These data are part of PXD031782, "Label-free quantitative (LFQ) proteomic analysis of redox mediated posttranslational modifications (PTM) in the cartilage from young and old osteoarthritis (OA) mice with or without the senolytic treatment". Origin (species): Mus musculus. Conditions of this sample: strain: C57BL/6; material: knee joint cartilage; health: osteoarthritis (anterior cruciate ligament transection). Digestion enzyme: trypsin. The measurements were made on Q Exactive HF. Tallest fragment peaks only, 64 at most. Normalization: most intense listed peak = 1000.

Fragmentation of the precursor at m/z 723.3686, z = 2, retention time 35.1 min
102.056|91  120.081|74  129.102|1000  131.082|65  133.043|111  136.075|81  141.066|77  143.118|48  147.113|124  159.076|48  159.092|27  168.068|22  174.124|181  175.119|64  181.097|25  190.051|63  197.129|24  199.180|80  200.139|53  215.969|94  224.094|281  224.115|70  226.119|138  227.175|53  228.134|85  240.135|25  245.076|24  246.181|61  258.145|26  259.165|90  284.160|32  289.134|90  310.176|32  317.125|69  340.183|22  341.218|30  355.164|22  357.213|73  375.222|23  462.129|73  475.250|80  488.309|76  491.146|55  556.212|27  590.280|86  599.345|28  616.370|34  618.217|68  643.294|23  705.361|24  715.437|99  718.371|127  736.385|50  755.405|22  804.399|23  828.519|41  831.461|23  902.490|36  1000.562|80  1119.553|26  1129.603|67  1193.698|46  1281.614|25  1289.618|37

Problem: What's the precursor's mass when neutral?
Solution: 1444.723 Da = 2 × (m/z − 1.00728).

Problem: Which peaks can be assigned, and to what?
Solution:
| m/z | ion |
|---|---|
| 147.113 | y1 +K |
| 246.181 | y2 +V |
| 375.222 | y3 +E |
| 488.309 | y4 +L |
| 616.370 | y5 +Q |
| 715.437 | y6 +V |
| 828.519 | y7 +I |
| 1000.562 | y9 +GD |
| 1129.603 | y10 +E |
| 1289.618 | y11 +C(+57.02) |
| 317.125 | b2 +(+57.02)-VC(+57.02) |
| 618.217 | b5 +EGD |
| 357.213 | y3-H2O |
| 599.345 | y5-NH3 |
| 1281.614 | b11-H2O |
| 129.102 | a1 |
| 289.134 | a2 |
| 200.139 | VQ-CO internal |
| 228.134 | VQ internal |
| 341.218 | IVQ internal |
| 462.129 | C(+57.02)EGD internal |
| 102.056 | E immonium |
| 133.043 | C(cam) immonium |

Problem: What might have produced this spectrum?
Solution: (+57.02)-VC(+57.02)EGDIVQLEVK
P(correct): 0.90

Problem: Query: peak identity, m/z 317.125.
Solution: m/z 317.125 = b2; the first 2 residues (VC), charge 1+.

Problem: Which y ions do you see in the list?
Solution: y1, y2, y3, y4, y5, y6, y7, y9, y10 and y11.